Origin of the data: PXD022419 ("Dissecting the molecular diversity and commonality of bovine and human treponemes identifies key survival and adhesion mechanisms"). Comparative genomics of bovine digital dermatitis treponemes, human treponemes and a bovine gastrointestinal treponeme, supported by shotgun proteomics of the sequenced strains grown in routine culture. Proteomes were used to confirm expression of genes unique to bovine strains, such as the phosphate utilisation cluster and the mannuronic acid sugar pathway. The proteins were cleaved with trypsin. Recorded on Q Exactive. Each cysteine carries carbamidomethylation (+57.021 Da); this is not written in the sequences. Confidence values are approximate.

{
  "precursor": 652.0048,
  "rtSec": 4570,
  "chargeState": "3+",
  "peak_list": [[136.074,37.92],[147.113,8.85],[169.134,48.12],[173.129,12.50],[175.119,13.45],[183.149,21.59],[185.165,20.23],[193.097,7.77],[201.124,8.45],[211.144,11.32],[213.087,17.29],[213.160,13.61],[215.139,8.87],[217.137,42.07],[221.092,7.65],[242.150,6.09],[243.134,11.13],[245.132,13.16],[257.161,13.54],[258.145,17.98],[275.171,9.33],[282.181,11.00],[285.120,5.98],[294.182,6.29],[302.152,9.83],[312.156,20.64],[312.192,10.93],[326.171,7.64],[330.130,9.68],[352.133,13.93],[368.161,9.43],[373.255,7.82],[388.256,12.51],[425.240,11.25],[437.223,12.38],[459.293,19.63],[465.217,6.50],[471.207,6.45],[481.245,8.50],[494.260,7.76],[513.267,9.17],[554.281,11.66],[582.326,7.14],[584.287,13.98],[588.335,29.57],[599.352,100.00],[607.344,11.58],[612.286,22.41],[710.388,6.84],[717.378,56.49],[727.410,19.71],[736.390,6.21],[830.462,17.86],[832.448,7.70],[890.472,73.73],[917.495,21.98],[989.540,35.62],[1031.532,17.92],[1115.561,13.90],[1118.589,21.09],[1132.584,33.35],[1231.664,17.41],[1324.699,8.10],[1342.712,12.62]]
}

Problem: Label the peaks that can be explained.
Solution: y1 +K (147.113); y2 +Q (275.171); y3 +L (388.256); y4 +A (459.293); y5 +E (588.335); y6 +E (717.378); y7 +L (830.462); y8 +S (917.495); y9 +N (1031.532); y10 +T (1132.584); y12 +PI (1342.712); b2 +LM (245.132); b3 +G (302.152); b4 +Y (465.217); b5 +F (612.286); y2-H2O (257.161); y2-NH3 (258.145); y10-NH3 (1115.561); y12-H2O (1324.699); y13-H2O(2+) (736.390); a2 (217.137); a4 (437.223); a5 (584.287); int PIT-H2O (294.182); int PIT (312.192); int EEA (330.130); int MGY (352.133); int GYF (368.161); int PITNS (513.267); imm Y (136.074)

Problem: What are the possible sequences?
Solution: LMGYFPITNSLEEALQK [99%]
Likely co-fragmented peptide: VISLPDVLEVYQPEVVR (3+), giving y1 (175.119); b2 (213.160); y3 (373.255); y5 (599.352); y6 (727.410); y7 (890.472); y8 (989.540); y9 (1118.589); y10 (1231.664)